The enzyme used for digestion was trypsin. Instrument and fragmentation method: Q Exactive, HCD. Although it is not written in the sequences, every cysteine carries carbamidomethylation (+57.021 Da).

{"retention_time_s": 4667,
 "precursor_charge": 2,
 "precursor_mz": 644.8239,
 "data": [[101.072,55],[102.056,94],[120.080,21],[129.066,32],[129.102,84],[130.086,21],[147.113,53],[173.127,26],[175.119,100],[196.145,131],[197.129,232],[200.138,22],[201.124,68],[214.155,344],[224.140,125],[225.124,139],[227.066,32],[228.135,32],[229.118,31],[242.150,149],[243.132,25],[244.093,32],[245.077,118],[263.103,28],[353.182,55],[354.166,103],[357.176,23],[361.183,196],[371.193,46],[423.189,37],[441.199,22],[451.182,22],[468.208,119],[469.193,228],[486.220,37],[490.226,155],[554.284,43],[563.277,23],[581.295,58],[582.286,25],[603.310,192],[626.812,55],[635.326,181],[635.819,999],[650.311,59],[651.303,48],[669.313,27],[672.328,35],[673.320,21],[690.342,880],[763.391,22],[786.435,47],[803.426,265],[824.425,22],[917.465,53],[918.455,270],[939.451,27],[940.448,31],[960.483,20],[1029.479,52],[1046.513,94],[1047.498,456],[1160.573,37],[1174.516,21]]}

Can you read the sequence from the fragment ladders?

The neutral mass is 1287.633 Da for the 2+ precursor at m/z 644.8239.

The y-ion series, read from the C-terminus, with a start of 19.018 (water plus a proton):
y1 175.119: +156.101 = R
y? 361.183: +186.064 = maybe W, or A + D, or E + G; order not shown
y? 490.226: +129.043 = E
y? 603.310: +113.084 = L/I
y? 690.342: +87.032 = S
y? 803.426: +113.084 = L/I
y? 918.455: +115.029 = tentatively D
y? 1047.498: +129.043 = E
y? 1160.573: +113.075 = L/I
Intact peptide (MH+) less the final y ion: 128.07 = Q

b series, read from the N-terminus, beginning at a proton (1.007):
b2 242.150: +241.143 = maybe L/I + Q; order not shown
b3 371.193: +129.043 = E
b4 486.220: +115.027 = tentatively D

Sequence with mass gaps: QLE[115.027]LSLE[186.064]R. L stands for leucine or isoleucine, which have the same mass.

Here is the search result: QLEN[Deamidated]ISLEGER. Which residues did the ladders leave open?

115.027 Da is N[Deamidated], whose residues add up to 115.027.
186.064 Da is GE, whose residues add up to 186.064.
The whole peptide comes to 1287.631 Da, against 1287.633 measured.

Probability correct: 99%
Fragment ions: 635.819 prec-H2O 2+, 690.342 y6, 1047.498 y9, 214.155 a2, 918.455 y8, 803.426 y7, 469.193 b4-NH3, 361.183 y3, 603.310 y5, 490.226 y4, 242.150 b2, 225.124 b2-NH3, 224.140 b2-H2O, 468.208 b4-H2O, 245.077 int EN[Deamidated], 354.166 b3-NH3, 175.119 y1, 102.056 Imm-E, 201.124 int IS, 581.295 b5-H2O, 353.182 b3-H2O, 101.072 a1, 1029.479 y9-H2O, 371.193 b3, 486.220 b4, 1160.573 y10, 672.328 y6-H2O, 227.066 int EN[Deamidated]-H2O, 229.118 int N[Deamidated]I, 669.313 b6-NH3, 173.127 int IS-CO, 243.132 int LE, 673.320 y6-NH3